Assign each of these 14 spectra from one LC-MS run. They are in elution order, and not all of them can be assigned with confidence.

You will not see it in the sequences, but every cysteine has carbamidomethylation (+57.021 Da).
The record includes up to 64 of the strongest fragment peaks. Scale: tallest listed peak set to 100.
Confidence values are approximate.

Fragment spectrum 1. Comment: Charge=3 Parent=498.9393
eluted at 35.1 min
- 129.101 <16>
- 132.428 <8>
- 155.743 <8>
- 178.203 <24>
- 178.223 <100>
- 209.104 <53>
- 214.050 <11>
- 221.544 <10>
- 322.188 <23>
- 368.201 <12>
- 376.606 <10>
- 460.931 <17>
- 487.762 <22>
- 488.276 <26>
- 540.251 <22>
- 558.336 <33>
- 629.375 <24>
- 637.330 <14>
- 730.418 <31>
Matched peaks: 488.276 -> y4, 730.418 -> y5, 209.104 -> b2, 322.188 -> b3, 637.330 -> b6, 129.101 -> y1-H2O
Candidates, best first:
  AHIISDQK[GG]VQNK	90%
Calculated mass: 1493.7950 Da | Explained intensity: 35% | Taxon: Homo sapiens

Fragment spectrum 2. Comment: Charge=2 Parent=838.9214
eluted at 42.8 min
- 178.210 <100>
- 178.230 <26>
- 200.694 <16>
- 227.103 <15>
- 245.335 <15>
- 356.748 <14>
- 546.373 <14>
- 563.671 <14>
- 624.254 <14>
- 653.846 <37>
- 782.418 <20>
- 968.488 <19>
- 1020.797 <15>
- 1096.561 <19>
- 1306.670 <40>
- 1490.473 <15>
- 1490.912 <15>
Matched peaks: 782.418 -> y7, 968.488 -> y9, 1096.561 -> y10, 1306.670 -> y12, 653.846 -> y12++
Candidates, best first:
  SGPEPLQEGPGPK[GG]GGR	90%
Calculated mass: 1675.8278 Da | Explained intensity: 33% | Taxon: Homo sapiens

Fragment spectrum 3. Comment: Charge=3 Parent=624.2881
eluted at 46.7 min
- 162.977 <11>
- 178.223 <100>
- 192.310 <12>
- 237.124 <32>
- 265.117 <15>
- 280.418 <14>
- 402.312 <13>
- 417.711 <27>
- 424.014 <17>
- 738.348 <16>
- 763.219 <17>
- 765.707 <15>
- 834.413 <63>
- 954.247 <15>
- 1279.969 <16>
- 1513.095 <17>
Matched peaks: 834.413 -> y6, 417.711 -> y6++, 265.117 -> b2, 237.124 -> a2
Candidates, best first:
  TYDPSGDSTLPTCSK[GG]K	50%
  TYDPSGDSTLPTCSKK[GG]	10%
These differ only in where the modification sits.

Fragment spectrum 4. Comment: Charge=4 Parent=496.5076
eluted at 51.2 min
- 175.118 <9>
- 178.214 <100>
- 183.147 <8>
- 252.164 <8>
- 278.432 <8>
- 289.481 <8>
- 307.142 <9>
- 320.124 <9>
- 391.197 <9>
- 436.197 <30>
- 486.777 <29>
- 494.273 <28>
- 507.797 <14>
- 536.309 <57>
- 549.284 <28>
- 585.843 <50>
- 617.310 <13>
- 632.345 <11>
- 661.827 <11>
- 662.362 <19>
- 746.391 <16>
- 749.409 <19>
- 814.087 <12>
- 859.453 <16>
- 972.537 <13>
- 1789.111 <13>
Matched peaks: 175.118 -> y1, 436.197 -> y3, 549.284 -> y4, 749.409 -> y6, 494.273 -> b5, 662.362 -> b7
Candidates, best first:
  AATHIPAAGDSK[GG]SIITCR	90%
Calculated mass: 1982.0004 Da | Explained intensity: 24% | Taxon: Homo sapiens

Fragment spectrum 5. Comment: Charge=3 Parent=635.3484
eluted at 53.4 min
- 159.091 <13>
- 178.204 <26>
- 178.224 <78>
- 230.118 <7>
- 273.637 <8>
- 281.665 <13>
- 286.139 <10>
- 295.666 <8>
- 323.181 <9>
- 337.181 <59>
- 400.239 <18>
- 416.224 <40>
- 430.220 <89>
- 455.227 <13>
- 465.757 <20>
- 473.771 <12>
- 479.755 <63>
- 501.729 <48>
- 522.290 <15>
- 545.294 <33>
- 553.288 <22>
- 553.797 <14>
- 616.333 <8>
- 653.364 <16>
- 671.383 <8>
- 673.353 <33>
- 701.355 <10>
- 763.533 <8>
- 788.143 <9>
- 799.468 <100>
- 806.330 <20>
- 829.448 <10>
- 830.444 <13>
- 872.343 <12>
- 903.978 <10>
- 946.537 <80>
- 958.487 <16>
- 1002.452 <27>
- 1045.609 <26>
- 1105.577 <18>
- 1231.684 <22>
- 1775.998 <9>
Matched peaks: 545.294 -> y4, 673.353 -> y5, 337.181 -> y5++, 829.448 -> y7, 1231.684 -> b11, 616.333 -> b11++
Candidates, best first:
  LFLEMLEAKVGQEQLR	60%

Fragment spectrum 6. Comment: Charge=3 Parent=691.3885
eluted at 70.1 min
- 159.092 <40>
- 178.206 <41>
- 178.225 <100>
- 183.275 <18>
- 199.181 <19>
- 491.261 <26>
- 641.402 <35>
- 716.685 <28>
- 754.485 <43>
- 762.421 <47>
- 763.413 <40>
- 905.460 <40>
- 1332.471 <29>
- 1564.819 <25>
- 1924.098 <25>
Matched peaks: 905.460 -> y7, 641.402 -> b6, 754.485 -> b7, 159.092 -> Imm-W
Candidates, best first:
  KQITGLLWNLSSNDK[GG]LK	50%
  KQITGLLWNLSSNDKLK[GG]	10%
These differ only in where the modification sits.

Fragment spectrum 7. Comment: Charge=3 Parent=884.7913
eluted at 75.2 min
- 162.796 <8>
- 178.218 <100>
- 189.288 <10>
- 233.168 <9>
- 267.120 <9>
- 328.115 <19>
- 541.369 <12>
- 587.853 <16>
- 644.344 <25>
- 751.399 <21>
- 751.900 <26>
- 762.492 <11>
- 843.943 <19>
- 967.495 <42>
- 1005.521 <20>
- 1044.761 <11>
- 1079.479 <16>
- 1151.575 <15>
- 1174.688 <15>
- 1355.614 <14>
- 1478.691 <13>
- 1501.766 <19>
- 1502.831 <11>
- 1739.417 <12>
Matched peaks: 762.492 -> y5, 1174.688 -> y9, 587.853 -> y9++, 751.399 -> y12++, 644.344 -> b5, 967.495 -> b8, 1151.575 -> b10, 1478.691 -> b13, 328.115 -> int(PDD), 751.900 -> y12++ 13C
Candidates, best first:
  KLECLPPEPSPDDPESVK[GG]IIFK	55%
  KLECLPPEPSPDDPESVKIIFK[GG]	5%
These differ only in where the modification sits.

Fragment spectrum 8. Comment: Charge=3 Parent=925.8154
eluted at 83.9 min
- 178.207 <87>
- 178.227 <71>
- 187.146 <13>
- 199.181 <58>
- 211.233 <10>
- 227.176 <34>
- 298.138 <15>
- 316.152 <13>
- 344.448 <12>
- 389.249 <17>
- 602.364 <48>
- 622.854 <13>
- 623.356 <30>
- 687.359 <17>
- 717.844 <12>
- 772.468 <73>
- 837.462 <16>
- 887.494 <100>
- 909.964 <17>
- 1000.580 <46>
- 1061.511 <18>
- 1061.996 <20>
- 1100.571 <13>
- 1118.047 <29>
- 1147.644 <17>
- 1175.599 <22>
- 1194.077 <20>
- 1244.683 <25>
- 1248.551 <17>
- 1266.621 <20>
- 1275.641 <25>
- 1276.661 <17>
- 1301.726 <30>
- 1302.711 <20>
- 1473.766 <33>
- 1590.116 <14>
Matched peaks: 389.249 -> y3, 602.364 -> y5, 772.468 -> y7, 887.494 -> y8, 1000.580 -> y9, 1147.644 -> y10, 1244.683 -> y11, 622.854 -> y11++, 1301.726 -> y12, 1473.766 -> y14, 1100.571 -> y19++, 227.176 -> b2, 1266.621 -> y22-NH3++, 199.181 -> a2
Candidates, best first:
  LIYADK[GG]QEVQGDGPFLDGINVTIR	90%
Calculated mass: 2774.4239 Da | Explained intensity: 51% | Taxon: Homo sapiens

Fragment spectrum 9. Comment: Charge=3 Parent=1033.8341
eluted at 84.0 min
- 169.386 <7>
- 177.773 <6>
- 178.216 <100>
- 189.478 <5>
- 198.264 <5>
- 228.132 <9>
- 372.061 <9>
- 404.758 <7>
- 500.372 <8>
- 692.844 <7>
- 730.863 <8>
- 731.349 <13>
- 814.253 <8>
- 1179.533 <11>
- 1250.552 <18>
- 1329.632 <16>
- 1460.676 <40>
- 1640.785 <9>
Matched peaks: 1179.533 -> y11, 1250.552 -> y12, 1460.676 -> y14, 228.132 -> b2
Candidates, best first:
  LNNTPDSDWLQLK[GG]PLAGTDDSVVSEDR	60%

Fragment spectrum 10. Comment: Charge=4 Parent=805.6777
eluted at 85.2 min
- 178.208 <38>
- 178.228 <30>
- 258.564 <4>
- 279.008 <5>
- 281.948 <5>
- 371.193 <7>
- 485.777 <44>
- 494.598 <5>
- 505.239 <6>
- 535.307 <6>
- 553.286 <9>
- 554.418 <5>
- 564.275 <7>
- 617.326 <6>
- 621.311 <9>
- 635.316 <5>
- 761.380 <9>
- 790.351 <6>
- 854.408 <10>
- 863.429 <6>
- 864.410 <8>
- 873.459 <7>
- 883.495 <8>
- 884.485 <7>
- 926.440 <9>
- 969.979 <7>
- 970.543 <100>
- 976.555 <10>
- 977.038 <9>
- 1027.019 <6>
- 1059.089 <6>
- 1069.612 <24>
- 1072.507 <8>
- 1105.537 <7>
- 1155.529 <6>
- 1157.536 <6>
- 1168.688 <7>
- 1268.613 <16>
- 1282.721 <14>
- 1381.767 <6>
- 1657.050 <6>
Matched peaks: 970.543 -> y8, 485.777 -> y8++, 1069.612 -> y9, 535.307 -> y9++, 1168.688 -> y10, 1282.721 -> y11, 1381.767 -> y12, 976.555 -> y18++, 617.326 -> b5, 1105.537 -> b9, 1268.613 -> b10, 863.429 -> b15++, 883.495 -> y16-H2O++, 854.408 -> b15-H2O++, 371.193 -> int(PATT)
Candidates, best first:
  LPDYKPYPMYPATTSLVNVVPK[GG]LNATGR	90%
Calculated mass: 3218.6798 Da | Explained intensity: 55% | Taxon: Homo sapiens

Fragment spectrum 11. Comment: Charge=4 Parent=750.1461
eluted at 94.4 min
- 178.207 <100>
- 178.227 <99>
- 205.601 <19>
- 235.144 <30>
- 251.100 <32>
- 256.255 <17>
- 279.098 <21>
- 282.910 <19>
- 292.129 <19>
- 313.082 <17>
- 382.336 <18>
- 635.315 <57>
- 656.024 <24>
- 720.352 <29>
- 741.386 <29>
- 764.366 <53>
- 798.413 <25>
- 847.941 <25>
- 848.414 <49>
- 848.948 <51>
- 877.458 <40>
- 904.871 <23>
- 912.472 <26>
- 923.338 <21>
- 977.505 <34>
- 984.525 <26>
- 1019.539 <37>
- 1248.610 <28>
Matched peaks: 720.352 -> y5, 848.414 -> y6, 1248.610 -> y10, 798.413 -> y13++, 847.941 -> y14++, 977.505 -> b8, 656.024 -> b17+++, 635.315 -> int(PHITDA)
Candidates, best first:
  KGDYLGK[GG]TVQVVPHITDAIQEWVMR	45%
  K[GG]GDYLGKTVQVVPHITDAIQEWVMR	40%
These differ only in where the modification sits.
Taxon: Homo sapiens

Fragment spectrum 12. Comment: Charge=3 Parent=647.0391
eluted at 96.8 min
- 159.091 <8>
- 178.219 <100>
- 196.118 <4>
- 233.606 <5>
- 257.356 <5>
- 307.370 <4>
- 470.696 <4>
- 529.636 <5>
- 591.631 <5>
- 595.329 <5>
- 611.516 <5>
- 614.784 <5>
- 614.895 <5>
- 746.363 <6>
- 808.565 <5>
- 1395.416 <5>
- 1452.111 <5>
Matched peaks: 746.363 -> y6, 808.565 -> b6, 159.091 -> Imm-W
Candidates, best first:
  LLK[GG]LLLWAQNELDQK	60%

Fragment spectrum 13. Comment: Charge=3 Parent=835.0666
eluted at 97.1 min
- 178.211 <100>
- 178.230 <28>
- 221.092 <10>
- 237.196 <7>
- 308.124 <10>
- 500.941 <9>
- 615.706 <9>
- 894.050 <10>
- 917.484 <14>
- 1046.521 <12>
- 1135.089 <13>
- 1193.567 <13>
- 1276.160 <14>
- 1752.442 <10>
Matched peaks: 917.484 -> y7, 1046.521 -> y8, 221.092 -> b2, 308.124 -> b3
Candidates, best first:
  YGSPGNVTK[GG]EYFEFSEFFLK	90%
Calculated mass: 2502.1743 Da | Explained intensity: 18% | Taxon: Homo sapiens

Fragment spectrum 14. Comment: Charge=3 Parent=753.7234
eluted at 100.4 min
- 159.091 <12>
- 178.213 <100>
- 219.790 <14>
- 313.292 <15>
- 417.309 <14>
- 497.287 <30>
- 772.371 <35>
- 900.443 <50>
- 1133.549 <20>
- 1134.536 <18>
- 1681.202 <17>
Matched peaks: 497.287 -> y4, 772.371 -> y7, 900.443 -> y9, 1133.549 -> b9, 159.091 -> Imm-W
Candidates, best first:
  FHAIYWPAFLLGAGMSPPQR	60%

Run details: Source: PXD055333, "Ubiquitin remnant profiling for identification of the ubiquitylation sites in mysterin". Material from Homo sapiens was analysed. The study maps ubiquitylation sites in the ubiquitin ligase mysterin by ubiquitin remnant (K-ε-GG) profiling. HEK293T cells transiently expressed FLAG-tagged wild-type mysterin or its RING finger, RZ finger, ATPase, or combined mutants, or an empty mock control, each in duplicate. The sample: strain: HEK293T; material: cells; genotype: mysterin wild type overexpression; extract: K-ε-GG ubiquitin remnant peptide enrichment. Cleavage enzyme: trypsin. Acquisition details: instrument Orbitrap Fusion Lumos, fragmentation HCD.